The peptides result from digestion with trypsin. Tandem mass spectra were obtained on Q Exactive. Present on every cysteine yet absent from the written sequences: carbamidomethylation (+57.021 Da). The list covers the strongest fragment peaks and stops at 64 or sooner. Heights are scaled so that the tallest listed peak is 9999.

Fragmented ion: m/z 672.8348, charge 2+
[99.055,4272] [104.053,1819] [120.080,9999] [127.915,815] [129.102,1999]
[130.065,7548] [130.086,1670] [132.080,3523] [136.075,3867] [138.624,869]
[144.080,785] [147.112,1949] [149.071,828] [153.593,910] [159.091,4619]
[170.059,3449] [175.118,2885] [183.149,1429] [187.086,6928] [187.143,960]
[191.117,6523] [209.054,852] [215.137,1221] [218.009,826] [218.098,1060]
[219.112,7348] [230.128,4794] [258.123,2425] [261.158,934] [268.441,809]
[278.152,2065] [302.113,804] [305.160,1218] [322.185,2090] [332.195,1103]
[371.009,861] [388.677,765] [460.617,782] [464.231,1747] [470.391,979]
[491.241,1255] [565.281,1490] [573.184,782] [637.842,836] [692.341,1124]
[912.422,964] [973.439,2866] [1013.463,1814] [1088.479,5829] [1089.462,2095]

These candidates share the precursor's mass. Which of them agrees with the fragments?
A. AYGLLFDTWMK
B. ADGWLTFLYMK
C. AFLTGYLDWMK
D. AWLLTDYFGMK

Result: C, AFLTGYLDWMK.

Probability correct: 99%
Fragment assignments: 120.080 immonium F, 219.112 b2, 191.117 a2, 159.091 immonium W, 136.075 immonium Y, 278.152 y2, 129.102 y1-H2O, 147.112 y1, 104.053 immonium M, 1013.463 y8, 464.231 y3, 130.086 y1-NH3, 692.341 y5, 332.195 b3, 912.422 y7